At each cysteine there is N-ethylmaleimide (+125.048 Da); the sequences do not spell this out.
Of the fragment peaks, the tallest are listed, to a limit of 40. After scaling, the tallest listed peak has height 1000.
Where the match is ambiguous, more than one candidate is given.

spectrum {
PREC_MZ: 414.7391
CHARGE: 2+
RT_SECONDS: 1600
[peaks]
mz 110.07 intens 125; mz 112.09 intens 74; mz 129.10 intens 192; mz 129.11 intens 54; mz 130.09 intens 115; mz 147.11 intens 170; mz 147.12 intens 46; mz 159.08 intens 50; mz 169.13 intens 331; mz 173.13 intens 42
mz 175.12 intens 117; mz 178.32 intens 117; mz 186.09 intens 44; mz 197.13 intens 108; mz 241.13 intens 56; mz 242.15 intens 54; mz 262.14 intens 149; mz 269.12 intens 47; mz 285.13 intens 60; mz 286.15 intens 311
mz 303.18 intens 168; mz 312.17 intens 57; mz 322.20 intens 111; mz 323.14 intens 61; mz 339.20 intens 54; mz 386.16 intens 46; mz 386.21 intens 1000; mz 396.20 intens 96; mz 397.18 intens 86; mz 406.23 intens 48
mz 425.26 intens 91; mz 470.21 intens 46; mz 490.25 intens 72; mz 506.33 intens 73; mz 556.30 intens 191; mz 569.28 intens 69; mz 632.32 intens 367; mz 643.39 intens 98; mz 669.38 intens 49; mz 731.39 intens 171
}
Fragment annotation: y1 +K = 147.11 | y4 +FVL = 506.33 | y5 +H = 643.39 | y5²⁺ = 322.20 | b2 +GQ = 186.09 | b3 +H = 323.14 | b4 +F = 470.21 | b5 +V = 569.28 | y1-H2O = 129.10 | y1-NH3 = 130.09 | prec-NH3²⁺ = 406.23 | imm(H) = 110.07
Call: GQHFVLK, probability 95%
Formula: C39H61N11O9 | Explained intensity: 22% | Backbone bonds with an ion: 5 of 6 | Observed mass: 827.464 Da | Order not shown by the fragments: G1-Q2

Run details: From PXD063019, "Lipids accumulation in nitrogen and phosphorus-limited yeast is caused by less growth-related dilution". Species listed for the study: Yarrowia lipolytica and Rhodotorula toruloides. Sample conditions: strain: IFO0880; material: cells; method: label-free data-dependent acquisition, Orbitrap Fusion Lumos. Protease for the digest: trypsin. Frag. method: HCD.